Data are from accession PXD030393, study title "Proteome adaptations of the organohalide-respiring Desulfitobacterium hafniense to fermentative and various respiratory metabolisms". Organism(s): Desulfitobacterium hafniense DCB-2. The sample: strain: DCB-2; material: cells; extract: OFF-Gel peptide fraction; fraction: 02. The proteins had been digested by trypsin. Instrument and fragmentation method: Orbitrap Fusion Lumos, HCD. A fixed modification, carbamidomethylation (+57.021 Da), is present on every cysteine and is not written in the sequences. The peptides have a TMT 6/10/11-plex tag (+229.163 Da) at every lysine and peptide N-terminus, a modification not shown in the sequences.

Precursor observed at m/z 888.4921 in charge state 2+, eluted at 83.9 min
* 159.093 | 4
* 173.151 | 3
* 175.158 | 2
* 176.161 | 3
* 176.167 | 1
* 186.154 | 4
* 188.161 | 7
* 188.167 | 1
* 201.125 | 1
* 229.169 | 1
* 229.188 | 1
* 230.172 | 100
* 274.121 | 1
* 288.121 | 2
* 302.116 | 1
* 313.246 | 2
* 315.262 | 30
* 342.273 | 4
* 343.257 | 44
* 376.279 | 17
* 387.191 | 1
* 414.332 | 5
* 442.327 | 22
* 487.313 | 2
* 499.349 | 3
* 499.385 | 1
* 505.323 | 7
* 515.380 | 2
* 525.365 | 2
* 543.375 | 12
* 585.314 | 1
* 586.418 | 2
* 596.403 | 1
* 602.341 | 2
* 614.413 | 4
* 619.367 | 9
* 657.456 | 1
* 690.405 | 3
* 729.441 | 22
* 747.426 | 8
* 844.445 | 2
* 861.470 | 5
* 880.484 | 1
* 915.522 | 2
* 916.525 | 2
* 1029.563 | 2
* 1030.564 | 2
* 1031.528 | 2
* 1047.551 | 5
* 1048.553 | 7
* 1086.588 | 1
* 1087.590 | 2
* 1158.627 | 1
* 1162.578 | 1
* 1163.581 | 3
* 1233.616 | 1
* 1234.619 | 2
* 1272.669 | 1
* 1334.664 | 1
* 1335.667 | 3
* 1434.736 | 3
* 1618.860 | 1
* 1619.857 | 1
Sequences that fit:
  IVTADWNGANEK - 99%
Mods: only the fixed ones
Calculated mass: 1774.9619 Da
Mass error: +4.3 ppm
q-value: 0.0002
Species: Desulfitobacterium hafniense
Precursor neutral mass: 1774.970 Da
Order not fixed by the main ion series: none
Matched peaks: 159.09: Imm-W | 201.13: int VT | 230.17: cleaved tag | 274.12: int DW-CO | 288.12: int TAD | 302.12: int DW | 315.26: a1 | 343.26: b1 | 376.28: y1 | 387.19: int VTAD | 414.33: a2 | 442.33: b2 | 487.31: y2-H2O | 505.32: y2 | 515.38: a3 | 525.37: b3-H2O | 543.38: b3 | 586.42: a4 | 596.40: b4-H2O | 602.34: y3-NH3 | 614.41: b4 | 619.37: y3 | 690.41: y4 | 729.44: b5 | 747.43: y5 | 844.45: y6-NH3 | 861.47: y6 | 915.52: b6 | 1029.56: b7 | 1030.56: b7 iso1 | 1047.55: y7 | 1086.59: b8 | 1162.58: y8 | 1233.62: y9 | 1334.66: y10